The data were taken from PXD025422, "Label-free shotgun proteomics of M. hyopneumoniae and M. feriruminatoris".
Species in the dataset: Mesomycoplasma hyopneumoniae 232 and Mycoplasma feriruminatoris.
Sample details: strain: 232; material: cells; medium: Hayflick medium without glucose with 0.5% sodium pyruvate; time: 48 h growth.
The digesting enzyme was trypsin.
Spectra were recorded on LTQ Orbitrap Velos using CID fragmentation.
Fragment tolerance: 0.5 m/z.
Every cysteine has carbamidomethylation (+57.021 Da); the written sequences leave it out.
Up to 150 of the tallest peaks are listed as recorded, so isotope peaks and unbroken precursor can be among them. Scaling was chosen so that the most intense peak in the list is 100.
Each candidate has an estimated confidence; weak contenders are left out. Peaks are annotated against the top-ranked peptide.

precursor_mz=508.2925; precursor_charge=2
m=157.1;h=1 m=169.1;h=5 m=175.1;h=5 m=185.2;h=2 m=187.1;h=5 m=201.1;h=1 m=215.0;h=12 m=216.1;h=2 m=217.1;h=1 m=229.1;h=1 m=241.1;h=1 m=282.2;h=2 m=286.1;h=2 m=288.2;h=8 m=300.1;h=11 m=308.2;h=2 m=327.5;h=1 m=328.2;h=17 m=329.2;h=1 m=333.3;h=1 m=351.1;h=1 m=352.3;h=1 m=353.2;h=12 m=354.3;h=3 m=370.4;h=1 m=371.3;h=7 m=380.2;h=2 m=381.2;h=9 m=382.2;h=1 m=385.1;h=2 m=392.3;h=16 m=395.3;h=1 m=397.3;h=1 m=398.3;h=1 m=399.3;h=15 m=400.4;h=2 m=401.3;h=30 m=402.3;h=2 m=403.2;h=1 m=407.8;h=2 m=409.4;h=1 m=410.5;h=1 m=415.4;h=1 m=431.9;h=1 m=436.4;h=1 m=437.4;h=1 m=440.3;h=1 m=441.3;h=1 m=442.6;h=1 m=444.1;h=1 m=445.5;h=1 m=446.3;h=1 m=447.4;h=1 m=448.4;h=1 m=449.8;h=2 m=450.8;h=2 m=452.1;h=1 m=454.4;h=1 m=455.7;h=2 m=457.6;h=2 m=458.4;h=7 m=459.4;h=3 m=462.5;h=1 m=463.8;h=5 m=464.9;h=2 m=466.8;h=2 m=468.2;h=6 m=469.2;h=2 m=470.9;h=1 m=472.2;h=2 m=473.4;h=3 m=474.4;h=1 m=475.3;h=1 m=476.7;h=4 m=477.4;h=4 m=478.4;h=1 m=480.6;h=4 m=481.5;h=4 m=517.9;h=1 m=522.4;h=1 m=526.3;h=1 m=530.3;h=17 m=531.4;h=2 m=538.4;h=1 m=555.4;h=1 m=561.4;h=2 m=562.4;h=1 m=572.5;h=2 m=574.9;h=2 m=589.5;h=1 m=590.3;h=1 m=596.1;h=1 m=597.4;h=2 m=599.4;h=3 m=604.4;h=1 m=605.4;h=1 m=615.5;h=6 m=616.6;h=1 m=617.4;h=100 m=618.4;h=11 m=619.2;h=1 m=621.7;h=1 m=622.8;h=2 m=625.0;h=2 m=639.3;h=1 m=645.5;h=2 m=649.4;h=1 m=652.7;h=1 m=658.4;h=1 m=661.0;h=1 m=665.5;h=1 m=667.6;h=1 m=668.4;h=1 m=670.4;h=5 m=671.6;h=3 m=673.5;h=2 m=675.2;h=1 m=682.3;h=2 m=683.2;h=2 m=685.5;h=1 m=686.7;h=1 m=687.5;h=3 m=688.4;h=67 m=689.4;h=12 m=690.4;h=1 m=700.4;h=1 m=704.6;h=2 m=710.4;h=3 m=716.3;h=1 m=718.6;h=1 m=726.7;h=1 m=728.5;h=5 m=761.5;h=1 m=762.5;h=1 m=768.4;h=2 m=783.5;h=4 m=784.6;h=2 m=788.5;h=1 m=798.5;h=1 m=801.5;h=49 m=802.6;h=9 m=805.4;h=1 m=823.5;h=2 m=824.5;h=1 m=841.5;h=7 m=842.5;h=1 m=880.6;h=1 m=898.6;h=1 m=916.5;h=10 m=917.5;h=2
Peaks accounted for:
175.1: y1+
187.1: a2+
215.0: b2+
288.2: y2+
300.1: a3+
328.2: b3+
371.3: a4+
381.2: b4-H2O+
382.2: b4-H2O+ isotope
392.3: y7-H2O++
399.3: b4+
400.4: b4+ isotope
401.3: y3+
402.3: y3+ isotope
468.2: b5-H2O+
469.2: b5-H2O+ isotope
530.3: y4+
531.4: y4+ isotope
597.4: b6-H2O+
599.4: y5-H2O+
615.5: b6+
616.6: b6+ isotope
617.4: y5+
618.4: y5+ isotope
670.4: y6-H2O+
671.6: y6-H2O+ isotope
688.4: y6+
689.4: y6+ isotope
710.4: b7-H2O+
728.5: b7+
783.5: y7-H2O+
784.6: y7-H2O+ isotope
801.5: y7+
802.6: y7+ isotope
823.5: b8-H2O+
824.5: b8-H2O+ isotope
841.5: b8+
842.5: b8+ isotope
916.5: y8+
917.5: y8+ isotope
Top candidate: VDLASEIIR
Probability: 99%
Mods: none
Precursor mass error: -0.5 ppm
Explained intensity: 72%
Source protein: Uncharacterized protein (mhp445, Q600L0)
Organism: Mesomycoplasma hyopneumoniae
Measured neutral mass: 1014.570 Da
Residues the ladder does not order: none